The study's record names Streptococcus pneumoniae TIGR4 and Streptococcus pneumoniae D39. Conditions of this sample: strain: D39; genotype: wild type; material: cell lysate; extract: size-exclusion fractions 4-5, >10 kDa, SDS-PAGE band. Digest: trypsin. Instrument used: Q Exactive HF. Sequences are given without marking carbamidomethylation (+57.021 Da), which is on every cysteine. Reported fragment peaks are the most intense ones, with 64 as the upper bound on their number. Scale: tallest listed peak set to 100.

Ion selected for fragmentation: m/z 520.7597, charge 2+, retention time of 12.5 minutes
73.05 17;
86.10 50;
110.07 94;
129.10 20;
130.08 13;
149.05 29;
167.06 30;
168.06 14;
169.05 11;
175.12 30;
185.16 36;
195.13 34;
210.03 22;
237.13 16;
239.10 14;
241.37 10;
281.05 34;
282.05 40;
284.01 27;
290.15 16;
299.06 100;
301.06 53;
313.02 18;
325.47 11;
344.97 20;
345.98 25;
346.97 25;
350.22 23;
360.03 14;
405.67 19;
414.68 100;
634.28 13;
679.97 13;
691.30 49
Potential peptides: {"IVHGSQEDR": "high"}
PTMs: none
Molecular formula: C42H69N15O16
Calculated monoisotopic mass: 1039.5047 Da
Backbone bonds with an ion: 5 of 8
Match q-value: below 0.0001
Protein match: Oligoendopeptidase F (pepF, A0A0H2ZL72)
Location: 536-544
Protein's organism: Streptococcus pneumoniae
Annotated peaks: imm(L/I) 86.10 | imm(H) 110.07 | y1 175.12 | a2 185.16 | internal VH 237.13 | y2 290.15 | b3 350.22 | y7-H2O++ 405.67 | y7++ 414.68 | y5 634.28 | y6 691.30